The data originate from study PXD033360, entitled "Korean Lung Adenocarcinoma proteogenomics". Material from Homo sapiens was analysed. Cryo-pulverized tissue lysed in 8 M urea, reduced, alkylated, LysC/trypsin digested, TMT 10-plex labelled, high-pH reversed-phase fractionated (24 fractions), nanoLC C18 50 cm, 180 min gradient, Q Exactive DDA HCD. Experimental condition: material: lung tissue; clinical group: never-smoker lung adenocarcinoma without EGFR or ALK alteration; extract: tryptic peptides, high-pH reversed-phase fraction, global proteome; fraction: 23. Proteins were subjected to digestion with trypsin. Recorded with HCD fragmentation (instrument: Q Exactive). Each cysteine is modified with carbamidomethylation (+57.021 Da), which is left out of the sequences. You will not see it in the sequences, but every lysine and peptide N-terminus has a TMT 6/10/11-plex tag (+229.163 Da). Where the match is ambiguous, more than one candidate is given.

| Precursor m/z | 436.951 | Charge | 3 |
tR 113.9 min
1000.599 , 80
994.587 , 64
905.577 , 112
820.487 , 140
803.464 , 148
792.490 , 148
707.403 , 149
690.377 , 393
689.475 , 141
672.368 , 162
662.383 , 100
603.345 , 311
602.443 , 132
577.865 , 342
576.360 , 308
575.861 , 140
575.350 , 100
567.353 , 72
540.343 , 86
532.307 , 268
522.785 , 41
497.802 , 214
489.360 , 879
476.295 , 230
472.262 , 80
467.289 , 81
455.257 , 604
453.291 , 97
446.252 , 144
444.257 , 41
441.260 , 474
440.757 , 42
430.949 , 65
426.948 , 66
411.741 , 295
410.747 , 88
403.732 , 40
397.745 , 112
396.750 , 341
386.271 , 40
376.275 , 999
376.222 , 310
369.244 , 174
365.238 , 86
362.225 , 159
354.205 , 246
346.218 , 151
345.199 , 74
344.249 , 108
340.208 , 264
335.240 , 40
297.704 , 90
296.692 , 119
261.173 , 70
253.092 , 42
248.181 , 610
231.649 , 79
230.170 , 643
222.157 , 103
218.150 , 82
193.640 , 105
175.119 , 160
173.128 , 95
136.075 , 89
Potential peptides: {"RYASLLK": "very high"}
PTMs: only the fixed ones; Molecular formula: C55[13C]8H107N13[15N]2O14; Theoretical neutral mass: 1307.8331 Da; Matched intensity: 43%; Taxon: Homo sapiens; Order taken from the database: Y2-A3
What each peak is:
1000.599 , 80 [unknown]
994.587 , 64 [unknown]
905.577 , 112 [unknown]
820.487 , 140 [b5]
803.464 , 148 [b5-NH3]
792.490 , 148 [a5]
707.403 , 149 [b4]
690.377 , 393 [b4-NH3]
689.475 , 141 [y4]
672.368 , 162 [unknown]
662.383 , 100 [unknown]
603.345 , 311 [b3-NH3]
602.443 , 132 [y3]
577.865 , 342 [unknown]
576.360 , 308 [unknown]
575.861 , 140 [unknown]
575.350 , 100 [unknown]
567.353 , 72 [unknown]
540.343 , 86 [unknown]
532.307 , 268 [b2-NH3]
522.785 , 41 [unknown]
497.802 , 214 [unknown]
489.360 , 879 [y2]
476.295 , 230 [unknown]
472.262 , 80 [unknown]
467.289 , 81 [b6^2+]
455.257 , 604 [unknown]
453.291 , 97 [y6-H2O^2+]
446.252 , 144 [unknown]
444.257 , 41 [unknown]
441.260 , 474 [unknown]
440.757 , 42 [unknown]
430.949 , 65 [parent-H2O^3+]
426.948 , 66 [unknown]
411.741 , 295 [unknown]
410.747 , 88 [b5^2+]
403.732 , 40 [unknown]
397.745 , 112 [unknown]
396.750 , 341 [unknown]
386.271 , 40 [b1]
376.275 , 999 [y1]
376.222 , 310 [unknown]
369.244 , 174 [unknown]
365.238 , 86 [unknown]
362.225 , 159 [unknown]
354.205 , 246 [b4^2+]
346.218 , 151 [unknown]
345.199 , 74 [b4-H2O^2+]
344.249 , 108 [unknown]
340.208 , 264 [unknown]
335.240 , 40 [unknown]
297.704 , 90 [unknown]
296.692 , 119 [unknown]
261.173 , 70 [unknown]
253.092 , 42 [unknown]
248.181 , 610 [unknown]
231.649 , 79 [unknown]
230.170 , 643 [cleaved tag]
222.157 , 103 [unknown]
218.150 , 82 [unknown]
193.640 , 105 [b1^2+]
175.119 , 160 [unknown]
173.128 , 95 [unknown]
136.075 , 89 [immonium Y]